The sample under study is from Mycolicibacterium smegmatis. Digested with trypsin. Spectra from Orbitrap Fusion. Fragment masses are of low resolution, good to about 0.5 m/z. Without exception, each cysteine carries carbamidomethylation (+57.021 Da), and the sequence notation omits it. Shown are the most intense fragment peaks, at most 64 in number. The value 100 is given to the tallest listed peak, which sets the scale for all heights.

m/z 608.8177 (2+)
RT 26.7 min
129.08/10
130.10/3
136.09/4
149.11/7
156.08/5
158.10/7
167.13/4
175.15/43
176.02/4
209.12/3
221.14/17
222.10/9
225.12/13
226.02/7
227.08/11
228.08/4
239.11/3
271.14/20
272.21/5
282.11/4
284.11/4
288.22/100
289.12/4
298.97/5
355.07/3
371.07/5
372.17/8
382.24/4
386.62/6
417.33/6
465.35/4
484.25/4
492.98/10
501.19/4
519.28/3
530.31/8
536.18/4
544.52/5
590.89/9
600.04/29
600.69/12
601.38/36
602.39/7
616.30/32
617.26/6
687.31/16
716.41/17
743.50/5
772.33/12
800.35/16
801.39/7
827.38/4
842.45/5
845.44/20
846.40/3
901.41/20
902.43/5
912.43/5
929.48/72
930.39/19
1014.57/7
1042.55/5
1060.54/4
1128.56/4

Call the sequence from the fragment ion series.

With m/z 608.8177 and charge 2+, the precursor has a neutral mass of 1215.621 Da.

y series read C-terminus first; origin at water plus a proton (19.018):
y1 175.15: +156.13 = R
y2 288.22: +113.07 = L/I
y3 417.33: +129.11 = E
y4 530.31: +112.98 = L/I
y5 601.38: +71.07 = A
y6 716.41: +115.03 = D
y7 845.44: +129.03 = E
Whole peptide (MH+) minus the last y ion: 371.19 = an unresolved gap

The b series goes from the N-terminus, and its starting value is a proton (1.007):
b? 129.08: +128.07 = possibly K/Q, or A + G
b? 372.17: +243.09 = possibly D + K/Q, or E + N, or G + W, or R + S
b? 616.30: +244.13 = possibly D + E, or F + P, or L/I + M, or M(+15.99) + P
b? 687.31: +71.01 = A
b? 800.35: +113.04 = L/I
b? 929.48: +129.13 = E
b? 1042.55: +113.07 = L/I
From the last b ion to the whole peptide (MH+, less water): 156.07 = R

What the steps support is (128.07 Da)(243.09 Da)EDALELR; they leave the rest open. Read L as L or I.

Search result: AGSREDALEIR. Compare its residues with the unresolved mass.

128.07 = AG (calculated 128.059)
243.09 = SR (calculated 243.133)
Calculated mass 1215.621 Da; observed 1215.621 Da.

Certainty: 0.99
Labelled peaks:
129.08	b2
158.10	y1-NH3
175.15	y1
271.14	y2-NH3
288.22	y2
372.17	b4
417.33	y3
484.25	b5-NH3
530.31	y4
600.04	prec-H2O(2+)
601.38	y5
602.39	y5 13C
616.30	b6
617.26	b6 13C
687.31	b7
716.41	y6
800.35	b8
801.39	b8 13C
827.38	y7-H2O
845.44	y7
846.40	y7 13C
901.41	a9
912.43	b9-NH3
929.48	b9
930.39	b9 13C
1014.57	a10
1042.55	b10
1128.56	y10-NH3